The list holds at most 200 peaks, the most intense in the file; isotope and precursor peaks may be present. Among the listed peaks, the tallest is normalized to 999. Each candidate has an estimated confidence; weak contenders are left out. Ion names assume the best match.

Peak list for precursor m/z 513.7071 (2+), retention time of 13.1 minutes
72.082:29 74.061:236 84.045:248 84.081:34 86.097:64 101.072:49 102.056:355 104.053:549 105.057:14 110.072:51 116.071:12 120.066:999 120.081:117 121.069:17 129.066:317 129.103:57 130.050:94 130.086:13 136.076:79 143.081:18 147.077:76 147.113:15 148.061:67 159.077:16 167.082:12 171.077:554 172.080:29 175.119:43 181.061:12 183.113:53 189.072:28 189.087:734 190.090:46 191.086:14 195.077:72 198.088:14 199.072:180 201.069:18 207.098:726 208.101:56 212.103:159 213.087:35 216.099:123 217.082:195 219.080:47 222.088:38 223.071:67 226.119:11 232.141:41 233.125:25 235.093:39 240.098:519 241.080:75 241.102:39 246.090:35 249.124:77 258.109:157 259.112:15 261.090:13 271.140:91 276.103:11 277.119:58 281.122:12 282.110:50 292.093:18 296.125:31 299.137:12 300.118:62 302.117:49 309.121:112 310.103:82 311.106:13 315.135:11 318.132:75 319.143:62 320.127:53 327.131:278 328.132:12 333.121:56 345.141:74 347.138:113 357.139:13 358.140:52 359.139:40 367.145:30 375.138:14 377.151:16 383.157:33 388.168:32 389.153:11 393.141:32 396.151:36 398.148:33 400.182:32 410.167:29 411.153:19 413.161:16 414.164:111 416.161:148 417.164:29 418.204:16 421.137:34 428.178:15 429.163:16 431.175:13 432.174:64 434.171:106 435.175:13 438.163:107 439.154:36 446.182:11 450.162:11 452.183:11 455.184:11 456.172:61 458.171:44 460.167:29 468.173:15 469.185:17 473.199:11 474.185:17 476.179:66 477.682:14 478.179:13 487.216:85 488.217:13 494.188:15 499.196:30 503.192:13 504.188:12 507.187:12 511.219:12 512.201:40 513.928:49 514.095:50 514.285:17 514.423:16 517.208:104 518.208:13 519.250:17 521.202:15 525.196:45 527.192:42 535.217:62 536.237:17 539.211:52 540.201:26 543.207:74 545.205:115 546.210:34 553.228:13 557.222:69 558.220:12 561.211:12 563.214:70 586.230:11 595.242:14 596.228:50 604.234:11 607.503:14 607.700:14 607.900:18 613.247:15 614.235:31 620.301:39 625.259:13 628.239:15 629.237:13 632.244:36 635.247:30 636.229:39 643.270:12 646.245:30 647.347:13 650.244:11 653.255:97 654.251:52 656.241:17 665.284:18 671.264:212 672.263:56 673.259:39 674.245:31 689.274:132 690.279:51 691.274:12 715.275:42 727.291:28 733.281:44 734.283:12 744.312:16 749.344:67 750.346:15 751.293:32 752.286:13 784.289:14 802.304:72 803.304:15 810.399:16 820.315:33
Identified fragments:
* 120.066 = y(1)
* 207.098 = y(2)
* 452.183 = y(5)
* 553.228 = y(6)
* 258.109 = b(2)
* 345.141 = b(3)
* 474.185 = b(4)
* 689.274 = b(7)
* 820.315 = b(8)
* 189.087 = y(2)-18
* 320.127 = y(3)-18
* 377.151 = y(4)-18
* 434.171 = y(5)-18
* 535.217 = y(6)-18
* 751.293 = y(8)-18
* 240.098 = b(2)-18
* 241.080 = b(2)-17
* 327.131 = b(3)-18
* 456.172 = b(4)-18
* 557.222 = b(5)-18
* 671.264 = b(7)-18
* 802.304 = b(8)-18
* 102.056 = a(1)
* 159.077 = TG internal
* 191.086 = MS-28 internal
* 198.088 = QS-18 internal
* 199.072 = SE-18 internal
* 201.069 = MS-18 internal
* 216.099 = QS internal
* 217.082 = SE internal
* 219.080 = MS internal
* 246.090 = GGM internal
* 276.103 = GMS internal
* 300.118 = SET-18 internal
* 318.132 = SET internal
* 333.121 = GGMS internal
* 347.138 = TGGM internal
* 74.061 = imm. T
* 84.045 = imm. E-18
* 101.072 = imm. Q
* 104.053 = imm. M
* 105.057 = imm. M isotope
* 121.069 = y(1) isotope
* 190.090 = y(2)-18 isotope
* 208.101 = y(2) isotope
* 241.102 = b(2)-18 isotope
* 259.112 = b(2) isotope
* 328.132 = b(3)-18 isotope
* 435.175 = y(5)-18 isotope
* 672.263 = b(7)-18 isotope
* 690.279 = b(7) isotope
* 803.304 = b(8)-18 isotope
Rank 1: EQSETGGMST
Confidence: very high
Modifications: none | Chemical formula: C38H63N11O20S | Mass error: +2.4 ppm | Intensity explained: 54% | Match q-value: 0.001 | Taxon: Nezara viridula

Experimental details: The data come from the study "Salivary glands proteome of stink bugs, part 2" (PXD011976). The sample is from Nezara viridula. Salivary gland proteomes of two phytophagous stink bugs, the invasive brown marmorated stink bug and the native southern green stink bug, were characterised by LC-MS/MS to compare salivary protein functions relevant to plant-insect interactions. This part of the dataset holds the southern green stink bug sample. The sample: material: salivary glands; sex and stage: mature female; extract: soluble protein extract, trypsin digest. Protease for the digest: trypsin. The measurements were made on Q Exactive Plus.